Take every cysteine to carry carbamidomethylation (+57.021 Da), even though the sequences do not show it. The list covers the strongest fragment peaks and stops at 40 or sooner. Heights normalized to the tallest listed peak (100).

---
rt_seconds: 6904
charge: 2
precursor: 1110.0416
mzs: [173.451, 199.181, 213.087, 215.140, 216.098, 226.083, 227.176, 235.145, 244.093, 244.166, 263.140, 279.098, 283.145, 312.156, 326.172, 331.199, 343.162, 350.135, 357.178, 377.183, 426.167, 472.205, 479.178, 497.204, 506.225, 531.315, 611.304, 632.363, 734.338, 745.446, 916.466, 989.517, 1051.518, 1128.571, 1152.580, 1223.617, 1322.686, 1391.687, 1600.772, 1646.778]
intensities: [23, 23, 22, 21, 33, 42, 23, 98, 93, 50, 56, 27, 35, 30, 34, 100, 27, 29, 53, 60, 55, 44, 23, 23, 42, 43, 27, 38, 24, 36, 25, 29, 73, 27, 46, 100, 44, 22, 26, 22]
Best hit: YVNELDYVAYEDLTSISPK, probability 0.99
Modified residues: none
Molecular formula: C101H151N21O35
Share of listed intensity explained: 70%
Bonds covered: 14 of 18
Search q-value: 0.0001
Protein: Putative alanine racemase (HMPREF0397_1525, D5RE90)
Position in protein: 248-266
Species: Fusobacterium nucleatum
Residues the ladder does not order: Y1-V2, E11-D12, S15-I16, P18-K19
Peak labels:
215.140  int(LT)
216.098  int(NE-CO)
226.083  int(NE-H2O)
235.145  a(2)
244.093  int(NE)
244.166  y(2)
263.140  b(2)
279.098  int(DY)
331.199  y(3)
343.162  int(VNE)
357.178  int(NEL)
377.183  b(3)
472.205  int(NELD)
479.178  int(AYED)
506.225  b(4)
531.315  y(5)
632.363  y(6)
734.338  b(6)
745.446  y(7)
989.517  y(9)
1152.580  y(10)
1223.617  y(11)
1322.686  y(12)
1600.772  y(14)

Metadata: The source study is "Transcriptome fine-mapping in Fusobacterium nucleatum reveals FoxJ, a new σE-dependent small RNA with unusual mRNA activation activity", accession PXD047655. Species sampled: Fusobacterium nucleatum subsp. nucleatum ATCC 23726. The sample: strain: ATCC 23726; material: cells; genome: NZ_CP028109.1. Proteolysis was carried out with trypsin. The fragmentation method was HCD, and the measurements were made on Orbitrap Fusion.